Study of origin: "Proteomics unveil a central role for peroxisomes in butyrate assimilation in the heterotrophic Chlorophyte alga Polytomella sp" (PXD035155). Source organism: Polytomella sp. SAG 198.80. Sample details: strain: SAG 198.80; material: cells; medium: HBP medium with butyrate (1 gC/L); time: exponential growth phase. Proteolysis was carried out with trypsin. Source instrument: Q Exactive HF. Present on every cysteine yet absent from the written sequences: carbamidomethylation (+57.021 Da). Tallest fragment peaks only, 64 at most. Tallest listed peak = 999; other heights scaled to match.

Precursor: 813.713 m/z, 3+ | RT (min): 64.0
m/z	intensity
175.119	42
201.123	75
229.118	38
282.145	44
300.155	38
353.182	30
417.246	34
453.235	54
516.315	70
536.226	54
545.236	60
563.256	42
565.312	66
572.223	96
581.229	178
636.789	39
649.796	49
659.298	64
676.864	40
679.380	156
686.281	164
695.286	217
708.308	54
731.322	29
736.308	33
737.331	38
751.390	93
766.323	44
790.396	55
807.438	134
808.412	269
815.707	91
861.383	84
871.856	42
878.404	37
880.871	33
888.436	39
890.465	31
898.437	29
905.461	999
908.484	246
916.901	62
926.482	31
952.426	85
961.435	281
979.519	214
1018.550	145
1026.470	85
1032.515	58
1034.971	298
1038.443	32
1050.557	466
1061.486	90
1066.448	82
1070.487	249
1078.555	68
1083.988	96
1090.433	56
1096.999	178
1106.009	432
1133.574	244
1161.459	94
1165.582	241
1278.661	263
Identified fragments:
y1 +R: 175.119
y3 +LE: 417.246
y4 +V: 516.315
y5 +Y: 679.380
y6 +Q: 807.438
y7 +T: 908.484
y8 +A: 979.519
y9 +A: 1050.557
y10 +D: 1165.582
y11 +L: 1278.661
y17^2+: 961.435
y18^2+ +F: 1034.971
y19^2+ +A: 1070.487
y20^2+ +A: 1106.009
b2 +EV: 229.118
b3 +A: 300.155
b11: 1161.459
y7-18: 890.465
y17-18^2+: 952.426
y19-18^2+: 1061.486
y20-18^2+: 1096.999
b3-18: 282.145
b4-18: 353.182
a2: 201.123
Interpretation: EVAAFAQFGSDLDAATQYVLER, carrying a potassium ion in place of a proton (+37.956 Da) at an undetermined site
Assignment confidence: 0.90